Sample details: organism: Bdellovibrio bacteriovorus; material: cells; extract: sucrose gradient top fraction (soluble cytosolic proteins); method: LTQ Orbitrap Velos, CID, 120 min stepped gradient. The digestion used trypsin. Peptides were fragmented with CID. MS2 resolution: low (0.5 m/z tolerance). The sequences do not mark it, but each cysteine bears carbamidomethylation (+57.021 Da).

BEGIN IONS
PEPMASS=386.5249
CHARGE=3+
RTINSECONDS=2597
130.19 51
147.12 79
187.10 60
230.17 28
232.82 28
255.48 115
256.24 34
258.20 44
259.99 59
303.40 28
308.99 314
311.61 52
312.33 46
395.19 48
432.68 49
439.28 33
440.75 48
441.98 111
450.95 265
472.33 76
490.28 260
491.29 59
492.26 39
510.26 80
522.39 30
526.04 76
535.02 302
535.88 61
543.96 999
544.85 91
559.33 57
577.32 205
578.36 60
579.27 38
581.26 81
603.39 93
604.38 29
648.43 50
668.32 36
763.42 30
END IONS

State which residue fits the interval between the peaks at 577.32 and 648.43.
Measured gap 71.11 versus residue mass 71.04: a match to alanine (A).

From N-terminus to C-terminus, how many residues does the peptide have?
10 residues long.

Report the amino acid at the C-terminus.
K, lysine.

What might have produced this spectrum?
AWHDASETIK (very strong, 99%)

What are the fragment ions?
y9^2+ 543.96
y9-H2O^2+ 535.02
y8^2+ 450.95
y4 490.28
y5 577.32
b4^2+ 255.48
y8-H2O^2+ 441.98
b5 581.26
b4 510.26
y1 147.12
y4-H2O 472.33
y5 isotope 578.36
y4 isotope 491.29
y5-H2O 559.33
y6 648.43
b3 395.19
b2 258.20
b6 668.32
y7 763.42
a2 230.17

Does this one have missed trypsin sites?
No.